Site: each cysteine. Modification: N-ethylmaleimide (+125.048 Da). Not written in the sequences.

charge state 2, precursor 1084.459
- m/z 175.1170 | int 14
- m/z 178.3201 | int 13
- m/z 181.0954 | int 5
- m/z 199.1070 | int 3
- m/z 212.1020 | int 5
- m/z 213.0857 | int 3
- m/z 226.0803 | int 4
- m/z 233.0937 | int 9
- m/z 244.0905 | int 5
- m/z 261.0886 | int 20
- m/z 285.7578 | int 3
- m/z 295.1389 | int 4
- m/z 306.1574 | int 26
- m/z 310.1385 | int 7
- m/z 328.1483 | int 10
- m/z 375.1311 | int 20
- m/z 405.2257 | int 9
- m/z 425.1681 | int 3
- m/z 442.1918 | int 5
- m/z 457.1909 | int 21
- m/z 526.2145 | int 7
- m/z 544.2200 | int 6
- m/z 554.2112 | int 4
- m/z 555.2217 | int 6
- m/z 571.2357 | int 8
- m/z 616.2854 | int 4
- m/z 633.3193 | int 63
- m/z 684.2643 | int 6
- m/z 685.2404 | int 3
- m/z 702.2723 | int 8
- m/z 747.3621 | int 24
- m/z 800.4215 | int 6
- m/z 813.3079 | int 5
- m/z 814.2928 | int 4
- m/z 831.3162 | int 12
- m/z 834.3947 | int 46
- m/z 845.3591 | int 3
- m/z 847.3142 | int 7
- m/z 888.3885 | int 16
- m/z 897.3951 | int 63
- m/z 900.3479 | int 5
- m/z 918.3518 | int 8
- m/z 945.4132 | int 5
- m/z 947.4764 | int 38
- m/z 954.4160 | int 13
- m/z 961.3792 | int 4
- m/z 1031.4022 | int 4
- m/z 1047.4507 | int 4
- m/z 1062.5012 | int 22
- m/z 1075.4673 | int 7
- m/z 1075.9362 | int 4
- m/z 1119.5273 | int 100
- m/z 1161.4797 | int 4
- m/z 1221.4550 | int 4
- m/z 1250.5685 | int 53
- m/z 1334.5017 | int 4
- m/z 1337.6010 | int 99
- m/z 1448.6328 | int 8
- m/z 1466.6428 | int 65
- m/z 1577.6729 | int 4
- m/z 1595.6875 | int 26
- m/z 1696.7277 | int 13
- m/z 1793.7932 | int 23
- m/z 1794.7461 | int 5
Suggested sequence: MENPTEESMGDLSNPMVMR
Posterior probability: 0.99
Bond coverage: 16 of 18
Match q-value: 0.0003
Precursor neutral mass: 2166.903 Da
Matched peaks:
- 175.1170: y1
- 306.1574: y2
- 405.2257: y3
- 633.3193: y5
- 747.3621: y6
- 834.3947: y7
- 947.4764: y8
- 1062.5012: y9
- 1119.5273: y10
- 1250.5685: y11
- 1337.6010: y12
- 1466.6428: y13
- 1595.6875: y14
- 1696.7277: y15
- 1793.7932: y16
- 897.3951: y16++
- 954.4160: y17++
- 261.0886: b2
- 375.1311: b3
- 702.2723: b6
- 831.3162: b7
- 918.3518: b8
- 1221.4550: b11
- 1334.5017: b12
- 616.2854: y5-NH3
- 1448.6328: y13-H2O
- 1577.6729: y14-H2O
- 888.3885: y16-H2O++
- 945.4132: y17-H2O++
- 555.2217: b5-H2O
- 684.2643: b6-H2O
- 685.2404: b6-NH3
- 813.3079: b7-H2O
- 814.2928: b7-NH3
- 900.3479: b8-H2O
- 233.0937: a2
- 1075.4673: precursor-H2O++
- 1075.9362: precursor-NH3++
- 181.0954: internal-PT-H2O
- 199.1070: internal-PT
- 212.1020: internal-NP
- 226.0803: internal-EN-H2O
- 244.0905: internal-EN
- 310.1385: internal-PTE-H2O
- 328.1483: internal-PTE
- 442.1918: internal-ENPT
- 457.1909: internal-PTEE
- 544.2200: internal-PTEES

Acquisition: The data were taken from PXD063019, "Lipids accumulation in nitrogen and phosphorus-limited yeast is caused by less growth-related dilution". Species listed for the study: Yarrowia lipolytica and Rhodotorula toruloides. Sample details: strain: IFO0880; material: cells; method: label-free data-dependent acquisition, Orbitrap Fusion Lumos. The proteins were cleaved with trypsin. Note that fragmentation was by HCD.